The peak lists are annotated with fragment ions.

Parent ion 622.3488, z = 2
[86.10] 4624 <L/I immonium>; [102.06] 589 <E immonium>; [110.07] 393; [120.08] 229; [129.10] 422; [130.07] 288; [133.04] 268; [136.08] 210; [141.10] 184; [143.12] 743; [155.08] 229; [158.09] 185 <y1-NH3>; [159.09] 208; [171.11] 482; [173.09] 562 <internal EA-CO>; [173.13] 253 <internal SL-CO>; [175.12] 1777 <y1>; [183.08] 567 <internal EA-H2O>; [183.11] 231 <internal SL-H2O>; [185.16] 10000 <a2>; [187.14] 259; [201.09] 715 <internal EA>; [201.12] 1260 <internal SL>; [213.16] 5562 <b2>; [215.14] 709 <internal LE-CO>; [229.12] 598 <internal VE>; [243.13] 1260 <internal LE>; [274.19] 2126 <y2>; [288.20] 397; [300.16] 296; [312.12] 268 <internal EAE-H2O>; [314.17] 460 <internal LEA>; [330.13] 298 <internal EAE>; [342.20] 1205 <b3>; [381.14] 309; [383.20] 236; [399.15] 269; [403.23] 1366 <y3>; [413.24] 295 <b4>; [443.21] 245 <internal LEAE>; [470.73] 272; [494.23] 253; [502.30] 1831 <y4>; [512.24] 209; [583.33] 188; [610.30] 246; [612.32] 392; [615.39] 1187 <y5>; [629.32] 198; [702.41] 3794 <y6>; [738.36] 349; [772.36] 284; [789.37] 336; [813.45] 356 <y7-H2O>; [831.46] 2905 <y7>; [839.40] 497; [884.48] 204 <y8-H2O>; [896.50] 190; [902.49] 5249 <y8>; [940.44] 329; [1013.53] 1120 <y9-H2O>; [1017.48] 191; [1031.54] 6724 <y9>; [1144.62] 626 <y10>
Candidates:
- VLEAESLVEVR	0.99
Modifications: none; Formula: C54H94N14O19; Matched intensity: 86%; From protein: Transcriptional regulator (GntR-family) (FRAAL4852, Q0RG96); Protein positions: 68-78; Species: Frankia alni; Observed mass: 1242.683 Da

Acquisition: The sample was sourced from Frankia alni ACN14a. Recorded for this sample: strain: ACN14a. The proteins underwent trypsin digestion. Source instrument: Q Exactive.